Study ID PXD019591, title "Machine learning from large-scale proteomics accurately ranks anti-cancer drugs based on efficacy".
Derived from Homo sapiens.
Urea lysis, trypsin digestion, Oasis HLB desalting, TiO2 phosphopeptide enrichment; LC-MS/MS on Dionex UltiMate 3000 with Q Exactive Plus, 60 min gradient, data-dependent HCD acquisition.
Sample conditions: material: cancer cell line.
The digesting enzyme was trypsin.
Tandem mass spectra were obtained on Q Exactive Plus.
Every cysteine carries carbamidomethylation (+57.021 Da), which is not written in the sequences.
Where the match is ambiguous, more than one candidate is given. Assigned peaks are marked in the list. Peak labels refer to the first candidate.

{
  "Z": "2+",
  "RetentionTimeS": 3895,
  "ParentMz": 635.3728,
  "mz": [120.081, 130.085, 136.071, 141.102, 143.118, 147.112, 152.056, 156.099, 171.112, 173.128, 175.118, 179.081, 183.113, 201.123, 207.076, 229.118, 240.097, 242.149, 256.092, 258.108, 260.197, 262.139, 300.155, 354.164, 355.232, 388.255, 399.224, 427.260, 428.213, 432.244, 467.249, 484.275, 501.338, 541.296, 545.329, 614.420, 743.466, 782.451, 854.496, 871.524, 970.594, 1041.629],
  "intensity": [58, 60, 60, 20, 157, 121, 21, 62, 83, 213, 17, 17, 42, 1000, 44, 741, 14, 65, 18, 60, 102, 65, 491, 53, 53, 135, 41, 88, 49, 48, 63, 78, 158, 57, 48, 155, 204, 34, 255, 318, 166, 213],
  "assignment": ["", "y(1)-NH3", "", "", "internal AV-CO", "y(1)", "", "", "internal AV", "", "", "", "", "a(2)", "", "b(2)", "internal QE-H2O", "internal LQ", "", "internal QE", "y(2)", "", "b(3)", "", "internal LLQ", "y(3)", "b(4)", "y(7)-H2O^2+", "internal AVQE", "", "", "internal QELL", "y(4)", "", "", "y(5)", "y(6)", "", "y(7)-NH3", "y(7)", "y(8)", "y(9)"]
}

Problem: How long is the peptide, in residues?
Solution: 11 residues long.

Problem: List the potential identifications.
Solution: DIAVQELLQLK
Match confidence: 0.99

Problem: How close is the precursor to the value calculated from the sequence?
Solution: Computed m/z 635.3743, giving -2.3 ppm error.

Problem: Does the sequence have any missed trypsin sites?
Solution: Zero missed sites.

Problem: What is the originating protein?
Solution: Bifunctional glutamate/proline--tRNA ligase (EPRS1, P07814), residues 929 to 939.